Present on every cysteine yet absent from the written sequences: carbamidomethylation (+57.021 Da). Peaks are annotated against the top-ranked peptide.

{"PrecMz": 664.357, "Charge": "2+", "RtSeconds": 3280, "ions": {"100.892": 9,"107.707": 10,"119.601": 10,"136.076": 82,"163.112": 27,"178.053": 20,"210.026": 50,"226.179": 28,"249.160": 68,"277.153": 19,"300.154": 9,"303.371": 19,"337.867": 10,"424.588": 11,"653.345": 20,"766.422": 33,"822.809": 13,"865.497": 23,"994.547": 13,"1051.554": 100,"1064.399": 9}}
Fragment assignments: 653.345: y5; 766.422: y6 +L; 865.497: y7 +V; 994.547: y8 +E; 1051.554: y9 +G; 277.153: b2 +YI; 249.160: a2; 300.154: internal IGE; 136.076: Y immonium
First choice: YIGEVLYFAPR
Match probability: 99%
Elemental formula: C65H94N14O16; Monoisotopic mass: 1326.6972 Da; Cleavages seen: 5 of 10; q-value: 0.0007; Order not fixed by the main ion series: Y1-I2, Y7-R11

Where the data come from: For digestion, trypsin was used. Setup: Q Exactive, HCD.